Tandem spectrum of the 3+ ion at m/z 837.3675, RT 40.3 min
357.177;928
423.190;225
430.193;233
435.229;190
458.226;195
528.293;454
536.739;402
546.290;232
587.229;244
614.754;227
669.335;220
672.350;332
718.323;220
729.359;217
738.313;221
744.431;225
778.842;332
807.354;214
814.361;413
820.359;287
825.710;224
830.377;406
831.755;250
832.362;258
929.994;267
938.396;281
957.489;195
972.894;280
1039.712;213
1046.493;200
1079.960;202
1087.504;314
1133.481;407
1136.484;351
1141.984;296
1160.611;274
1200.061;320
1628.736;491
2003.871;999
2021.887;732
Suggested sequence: LNEMMTYADTMYINTNEHYR 90%
PTMs: none | Molecular formula: C107H160N28O36S3 | Mass error: +3.8 ppm | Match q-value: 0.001 | Specificity: one end was not made by the enzyme | Residues the ladder does not order: L1-N2, M4-Y7, D9-Y12, I13-T15, N16-R20
What each peak is:
- b3, 357.177
- y5, 718.323
- y12++, 778.842
- y13++, 814.361
- y8, 1046.493
- y18-NH3++, 1133.481
- y18++, 1141.984

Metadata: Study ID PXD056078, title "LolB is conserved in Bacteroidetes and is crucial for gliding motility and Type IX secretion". The sample was sourced from Flavobacterium johnsoniae. The sample was digested using trypsin. Which instrument? timsTOF Pro.